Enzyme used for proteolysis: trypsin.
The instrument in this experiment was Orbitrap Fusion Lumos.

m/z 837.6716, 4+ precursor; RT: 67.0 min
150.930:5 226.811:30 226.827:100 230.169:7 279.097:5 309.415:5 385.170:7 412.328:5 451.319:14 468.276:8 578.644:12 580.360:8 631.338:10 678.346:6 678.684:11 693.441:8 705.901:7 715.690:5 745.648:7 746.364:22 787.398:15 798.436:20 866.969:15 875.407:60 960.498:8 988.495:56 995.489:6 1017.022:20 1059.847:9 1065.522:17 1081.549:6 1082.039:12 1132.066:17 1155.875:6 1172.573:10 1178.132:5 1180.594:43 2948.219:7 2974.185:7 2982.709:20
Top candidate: (tmtpro)-YYDELPTEGNEHGQAFRDVELEK(tmtpro)
Posterior probability: 99%
Mods: a TMTpro tag on the N-terminus and a TMTpro tag on K23
Formula: C136[13C]14H225N33[15N]4O49
Theoretical neutral mass: 3346.6603 Da
Intensity explained: 57%
Bond coverage: 14 of 22
Neutral mass: 3346.657 Da
Order not shown by the fragments: G9-E11, G13-Q14, A15-E20
Annotation: 279.097 (int. YD), 385.170 (int. PTEG), 451.319 (y1), 468.276 (b1), 580.360 (y2), 631.338 (b2), 678.346 (y15+++), 678.684 (y15+++ 13C), 693.441 (y3), 705.901 (y9++), 746.364 (b3), 787.398 (y18+++), 798.436 (y11++), 866.969 (y12++), 875.407 (b4), 960.498 (a5), 988.495 (b5), 1017.022 (y15++), 1081.549 (y16++), 1132.066 (y17++), 1180.594 (y18++)